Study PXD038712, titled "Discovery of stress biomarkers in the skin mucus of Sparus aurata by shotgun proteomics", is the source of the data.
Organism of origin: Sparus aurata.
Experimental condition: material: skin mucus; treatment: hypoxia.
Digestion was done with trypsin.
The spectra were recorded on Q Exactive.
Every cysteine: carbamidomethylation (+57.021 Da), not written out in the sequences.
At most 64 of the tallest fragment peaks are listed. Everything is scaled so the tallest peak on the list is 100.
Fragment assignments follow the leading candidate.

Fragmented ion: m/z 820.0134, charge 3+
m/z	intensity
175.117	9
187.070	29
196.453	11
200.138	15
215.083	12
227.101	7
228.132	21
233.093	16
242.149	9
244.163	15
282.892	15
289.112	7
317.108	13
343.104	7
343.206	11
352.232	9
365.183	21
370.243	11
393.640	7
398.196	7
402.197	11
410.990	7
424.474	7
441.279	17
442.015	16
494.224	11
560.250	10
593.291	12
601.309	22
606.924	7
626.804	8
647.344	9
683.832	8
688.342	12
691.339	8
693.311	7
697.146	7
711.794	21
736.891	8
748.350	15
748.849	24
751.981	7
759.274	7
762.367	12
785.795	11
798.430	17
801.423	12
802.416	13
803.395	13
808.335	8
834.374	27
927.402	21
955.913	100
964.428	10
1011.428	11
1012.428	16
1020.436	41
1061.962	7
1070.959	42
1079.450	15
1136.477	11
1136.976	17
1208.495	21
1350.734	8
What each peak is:
175.117,y1
187.070,b2
343.206,y3
626.804,y12 2+
683.832,y13 2+
748.350,y14 2+
748.849,y14 2+ M+1
798.430,y7
834.374,y16 2+
927.402,y18 2+
955.913,y19 2+
1011.428,y20-H2O 2+
1020.436,y20 2+
1061.962,y21-H2O 2+
1070.959,y21 2+
1136.477,y22 2+
1136.976,y22 2+ M+1
Proposed sequence: GEMTEGGEGDENQGGPDQGNRPAR
Confidence in the match: 99%
Chemical formula: C94H148N34O42S; Mass error: -1.1 ppm; Protein: Y box binding protein 1 (YBX1, A0A671THS3); Protein positions: 191-214; Organism: Sparus aurata; Residues whose order the peaks leave open: G1-E2, G7-E8, G9-D10, Q13-D17, Q18-R21, P22-A23
Probably mixed in: SDNIEDSDDSSAAGVR (2+, m/z 819.35): b3 317.108, y7 647.344, y8 762.367, y10 964.428, y11 1079.450, y12 1208.495